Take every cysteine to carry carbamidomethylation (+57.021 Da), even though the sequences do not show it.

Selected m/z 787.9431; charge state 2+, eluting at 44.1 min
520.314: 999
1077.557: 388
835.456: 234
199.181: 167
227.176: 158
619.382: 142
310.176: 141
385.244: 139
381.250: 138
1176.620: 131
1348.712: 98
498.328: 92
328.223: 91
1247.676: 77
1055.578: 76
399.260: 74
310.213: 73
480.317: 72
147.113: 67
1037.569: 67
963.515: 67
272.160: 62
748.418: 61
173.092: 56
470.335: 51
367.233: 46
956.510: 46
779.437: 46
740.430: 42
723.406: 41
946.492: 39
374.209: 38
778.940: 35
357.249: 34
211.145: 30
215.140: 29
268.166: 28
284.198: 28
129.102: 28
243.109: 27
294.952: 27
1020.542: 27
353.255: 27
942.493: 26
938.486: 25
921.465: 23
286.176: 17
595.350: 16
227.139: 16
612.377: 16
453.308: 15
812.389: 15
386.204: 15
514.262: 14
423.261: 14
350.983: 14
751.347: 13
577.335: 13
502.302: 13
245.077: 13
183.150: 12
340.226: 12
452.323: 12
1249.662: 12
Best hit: ILTAVNQSEVPLYK (0.99)
Modifications: none; Mass error: +0.1 ppm; Intensity explained: 90%; Cleavages seen: 12 of 13; Source protein: Telomerase-binding protein EST1A (SMG6, Q86US8); Order not fixed by the main ion series: none
Peaks accounted for: 129.102 [y1-H2O]; 147.113 [y1]; 173.092 [int. TA]; 183.150 [int. PL-CO]; 199.181 [a2]; 211.145 [int. PL]; 215.140 [int. LT]; 227.176 [b2]; 243.109 [int. NQ]; 268.166 [int. LTA-H2O]; 272.160 [int. TAV]; 286.176 [int. LTA]; 310.176 [y2]; 310.213 [b3-H2O]; 328.223 [b3]; 374.209 [int. PLY]; 381.250 [b4-H2O]; 385.244 [int. LTAV]; 386.204 [int. TAVN]; 399.260 [b4]; 423.261 [y3]; 470.335 [a5]; 480.317 [b5-H2O]; 498.328 [b5]; 502.302 [y4-H2O]; 520.314 [y4]; 595.350 [b6-NH3]; 612.377 [b6]; 619.382 [y5]; 723.406 [b7-NH3]; 740.430 [b7]; 748.418 [y6]; 778.940 [parent-H2O++]; 779.437 [parent-NH3++]; 835.456 [y7]; 938.486 [b9-H2O]; 946.492 [y8-NH3]; 956.510 [b9]; 963.515 [y8]; 1037.569 [b10-H2O]; 1055.578 [b10]; 1077.557 [y9]; 1176.620 [y10]; 1348.712 [y12]

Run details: Organism of origin: Homo sapiens. Fragmentation method: HCD.